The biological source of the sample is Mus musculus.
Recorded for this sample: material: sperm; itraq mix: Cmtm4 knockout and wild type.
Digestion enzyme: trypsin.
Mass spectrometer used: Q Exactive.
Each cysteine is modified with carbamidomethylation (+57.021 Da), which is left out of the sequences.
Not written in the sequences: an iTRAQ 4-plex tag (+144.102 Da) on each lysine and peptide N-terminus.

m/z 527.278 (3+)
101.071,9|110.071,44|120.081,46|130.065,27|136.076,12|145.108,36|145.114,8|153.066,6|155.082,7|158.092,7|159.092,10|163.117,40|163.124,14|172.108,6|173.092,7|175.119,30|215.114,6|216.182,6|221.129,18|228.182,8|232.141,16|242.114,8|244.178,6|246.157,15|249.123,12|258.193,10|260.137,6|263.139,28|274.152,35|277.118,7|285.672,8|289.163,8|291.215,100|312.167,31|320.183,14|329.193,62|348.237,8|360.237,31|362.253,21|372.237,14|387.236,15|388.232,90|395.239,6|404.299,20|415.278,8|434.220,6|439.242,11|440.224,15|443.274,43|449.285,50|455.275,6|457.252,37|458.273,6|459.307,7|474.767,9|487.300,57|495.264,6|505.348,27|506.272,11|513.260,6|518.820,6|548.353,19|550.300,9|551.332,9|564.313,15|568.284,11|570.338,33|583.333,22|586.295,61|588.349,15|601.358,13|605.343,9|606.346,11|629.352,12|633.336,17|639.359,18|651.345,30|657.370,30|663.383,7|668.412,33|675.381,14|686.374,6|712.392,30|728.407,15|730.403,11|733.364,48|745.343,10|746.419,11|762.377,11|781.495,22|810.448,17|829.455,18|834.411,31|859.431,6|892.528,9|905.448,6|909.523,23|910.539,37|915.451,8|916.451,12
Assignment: SGVVTSATFEQPGR
Chance of being right: 99%
Competing matches: none
Molecular formula: C65[13C]3H110N19[15N]O23
Theoretical neutral mass: 1578.8124 Da
Explained intensity: 41%
Bonds covered: 12 of 13
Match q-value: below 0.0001
Protein: CDP-diacylglycerol--glycerol-3-phosphate 3-phosphatidyltransferase, mitochondrial (Pgs1, Q8BHF7)
Residues: 523-536
Species: Mus musculus
Order not shown by the fragments: P12-G13
Interpreted peaks: 175.119 -> y1, 329.193 -> y3, 457.252 -> y4, 586.295 -> y5, 733.364 -> y6, 834.411 -> y7, 905.448 -> y8, 232.141 -> b1, 289.163 -> b2, 388.232 -> b3, 487.300 -> b4, 588.349 -> b5, 675.381 -> b6, 746.419 -> b7, 158.092 -> y1-NH3, 215.114 -> y2-NH3, 312.167 -> y3-NH3, 439.242 -> y4-H2O, 440.224 -> y4-NH3, 568.284 -> y5-H2O, 570.338 -> b5-H2O, 657.370 -> b6-H2O, 728.407 -> b7-H2O, 829.455 -> b8-H2O, 360.237 -> a3, 459.307 -> a4, 101.071 -> immonium Q, 120.081 -> immonium F, 145.108 -> cleaved tag